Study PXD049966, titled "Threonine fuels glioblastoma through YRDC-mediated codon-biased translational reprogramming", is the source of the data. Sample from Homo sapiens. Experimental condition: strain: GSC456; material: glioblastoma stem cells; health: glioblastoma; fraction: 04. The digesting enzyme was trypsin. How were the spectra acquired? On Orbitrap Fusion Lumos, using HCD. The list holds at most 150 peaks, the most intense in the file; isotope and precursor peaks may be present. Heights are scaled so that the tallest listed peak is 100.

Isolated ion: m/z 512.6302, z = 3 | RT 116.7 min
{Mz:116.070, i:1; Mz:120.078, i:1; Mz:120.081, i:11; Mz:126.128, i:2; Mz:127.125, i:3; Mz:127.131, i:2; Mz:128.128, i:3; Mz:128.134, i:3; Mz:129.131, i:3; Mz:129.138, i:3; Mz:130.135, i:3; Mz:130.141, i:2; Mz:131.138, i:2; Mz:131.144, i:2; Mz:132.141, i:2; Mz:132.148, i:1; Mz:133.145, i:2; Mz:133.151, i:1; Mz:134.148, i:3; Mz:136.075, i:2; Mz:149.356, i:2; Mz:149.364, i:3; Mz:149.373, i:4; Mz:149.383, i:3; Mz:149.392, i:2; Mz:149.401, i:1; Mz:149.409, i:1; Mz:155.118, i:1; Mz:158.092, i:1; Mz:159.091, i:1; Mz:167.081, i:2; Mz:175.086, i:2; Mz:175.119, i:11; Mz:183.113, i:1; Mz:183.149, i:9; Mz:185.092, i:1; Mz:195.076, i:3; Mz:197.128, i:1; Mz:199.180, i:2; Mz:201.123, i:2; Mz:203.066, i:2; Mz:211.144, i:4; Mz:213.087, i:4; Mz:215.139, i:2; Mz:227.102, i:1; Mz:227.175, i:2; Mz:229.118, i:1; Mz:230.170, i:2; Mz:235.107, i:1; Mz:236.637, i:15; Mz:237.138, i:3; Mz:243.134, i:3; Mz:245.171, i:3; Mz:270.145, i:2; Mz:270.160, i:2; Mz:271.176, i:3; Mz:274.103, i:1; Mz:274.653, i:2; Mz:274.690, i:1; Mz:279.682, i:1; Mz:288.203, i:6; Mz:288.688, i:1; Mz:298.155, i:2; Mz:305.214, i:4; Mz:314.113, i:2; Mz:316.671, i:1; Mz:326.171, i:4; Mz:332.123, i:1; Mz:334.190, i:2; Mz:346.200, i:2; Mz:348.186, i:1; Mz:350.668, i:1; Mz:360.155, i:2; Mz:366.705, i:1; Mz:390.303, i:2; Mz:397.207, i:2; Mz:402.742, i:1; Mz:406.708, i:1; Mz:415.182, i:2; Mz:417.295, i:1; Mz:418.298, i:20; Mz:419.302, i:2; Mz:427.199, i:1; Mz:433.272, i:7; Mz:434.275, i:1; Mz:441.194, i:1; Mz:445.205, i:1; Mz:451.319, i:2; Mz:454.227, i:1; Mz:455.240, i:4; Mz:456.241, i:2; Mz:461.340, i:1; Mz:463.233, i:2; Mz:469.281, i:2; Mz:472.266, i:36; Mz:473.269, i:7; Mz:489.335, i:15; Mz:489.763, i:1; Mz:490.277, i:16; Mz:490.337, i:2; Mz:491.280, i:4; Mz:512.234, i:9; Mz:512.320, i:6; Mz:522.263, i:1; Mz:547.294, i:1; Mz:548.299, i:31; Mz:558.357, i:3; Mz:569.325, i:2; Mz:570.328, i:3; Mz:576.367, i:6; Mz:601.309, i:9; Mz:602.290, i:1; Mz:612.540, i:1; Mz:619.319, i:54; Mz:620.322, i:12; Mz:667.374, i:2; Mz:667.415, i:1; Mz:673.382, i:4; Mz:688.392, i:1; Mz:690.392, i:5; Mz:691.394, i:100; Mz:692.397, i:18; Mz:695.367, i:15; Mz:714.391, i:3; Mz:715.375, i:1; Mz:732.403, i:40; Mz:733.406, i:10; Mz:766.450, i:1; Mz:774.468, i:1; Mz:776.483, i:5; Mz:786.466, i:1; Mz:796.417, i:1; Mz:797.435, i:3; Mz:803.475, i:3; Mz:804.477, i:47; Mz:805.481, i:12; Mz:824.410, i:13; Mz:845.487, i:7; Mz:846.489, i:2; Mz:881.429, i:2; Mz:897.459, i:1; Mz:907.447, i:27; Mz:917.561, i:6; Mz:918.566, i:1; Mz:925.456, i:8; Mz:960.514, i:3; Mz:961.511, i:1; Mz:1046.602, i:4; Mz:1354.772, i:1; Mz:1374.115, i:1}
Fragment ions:
175.119 y1 +R
288.203 y2 +I
490.277 y3 +W[Oxidation]
619.319 y4 +E
732.403 y5 +L
366.705 y5^2
845.487 y6 +L
960.514 y7 +D
418.298 b1 +[TMTpro]-L
489.335 b2 +A
576.367 b3 +S
691.394 b4 +D
804.477 b5 +L
917.561 b6 +L
1046.602 b7 +E
158.092 y1-17
271.176 y2-17
472.266 y3-18
601.309 y4-18
602.290 y4-17
714.391 y5-18
715.375 y5-17
558.357 b3-18
673.382 b4-18
786.466 b5-18
390.303 a1
461.340 a2
776.483 a5
199.180 LL-28 internal
201.123 DL-28 internal
203.066 SD internal
215.139 LE-28 internal
227.175 LL internal
229.118 DL internal
243.134 LE internal
274.103 ASD internal
314.113 EW[Oxidation]-18 internal
332.123 EW[Oxidation] internal
427.199 LEW[Oxidation]-18 internal
445.205 LEW[Oxidation] internal
159.091 imm(W)
305.214 cleaved tag
126.128 reporter ion
127.125 reporter ion
127.131 reporter ion
128.128 reporter ion
128.134 reporter ion
129.131 reporter ion
129.138 reporter ion
130.135 reporter ion
130.141 reporter ion
131.138 reporter ion
131.144 reporter ion
132.141 reporter ion
132.148 reporter ion
133.145 reporter ion
133.151 reporter ion
134.148 reporter ion
419.302 b1 isotope
473.269 y3-18 isotope
490.337 b2 isotope
491.280 y3 isotope
620.322 y4 isotope
692.397 b4 isotope
733.406 y5 isotope
805.481 b5 isotope
846.489 y6 isotope
918.566 b6 isotope
961.511 y7 isotope
Matches: {"[TMTpro]-LASDLLEW[Oxidation]IR": 0.90}
Mods: a TMTpro tag on the N-terminus and oxidation on W8 | Molecular formula: C64[13C]7H115N15[15N]2O20 | Theoretical neutral mass: 1534.8680 Da | Share of listed intensity explained: 66% | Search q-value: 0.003 | Residues the ladder does not order: none